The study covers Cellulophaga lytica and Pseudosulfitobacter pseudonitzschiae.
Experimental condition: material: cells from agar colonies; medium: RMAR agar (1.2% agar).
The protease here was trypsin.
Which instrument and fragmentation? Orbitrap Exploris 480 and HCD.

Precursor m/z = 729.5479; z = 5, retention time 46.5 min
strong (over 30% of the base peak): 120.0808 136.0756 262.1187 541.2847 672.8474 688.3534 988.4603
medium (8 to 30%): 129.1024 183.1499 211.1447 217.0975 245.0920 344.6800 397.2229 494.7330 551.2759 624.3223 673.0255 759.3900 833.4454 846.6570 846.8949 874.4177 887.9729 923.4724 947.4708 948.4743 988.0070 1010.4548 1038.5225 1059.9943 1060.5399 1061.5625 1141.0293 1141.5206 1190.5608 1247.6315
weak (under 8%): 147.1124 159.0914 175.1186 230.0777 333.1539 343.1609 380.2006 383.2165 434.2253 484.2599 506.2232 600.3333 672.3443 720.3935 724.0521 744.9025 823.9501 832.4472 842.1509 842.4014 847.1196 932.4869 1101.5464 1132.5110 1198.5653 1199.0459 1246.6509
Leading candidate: FNAEEEKGGDDFAEQLSKLGDVYINDAFGTAHR 0.90
PTMs: none
Calculated monoisotopic mass: 3642.6863 Da
Matched intensity: 52%
Cleavages seen: 13 of 32
Protein match: Phosphoglycerate kinase (pgk, F0RHC6)
Protein's organism: Cellulophaga lytica
Observed mass: 3642.703 Da
Fragment annotation: 120.0808 (immonium F) | 136.0756 (immonium Y) | 175.1186 (y1) | 230.0777 (int(ND)) | 245.0920 (b2-NH3) | 262.1187 (b2) | 333.1539 (b3) | 343.1609 (int(IND)) | 344.6800 (y6^2+) | 380.2006 (y7^2+) | 383.2165 (y3) | 484.2599 (y4) | 494.7330 (y9^2+) | 506.2232 (int(YIND)) | 541.2847 (y5) | 551.2759 (y10^2+) | 688.3534 (y6) | 759.3900 (y7) | 874.4177 (y8) | 923.4724 (y17-H2O^2+) | 988.4603 (y9) | 1101.5464 (y10) | 1132.5110 (b21-NH3^2+) | 1141.0293 (b21^2+) | 1190.5608 (b22^2+)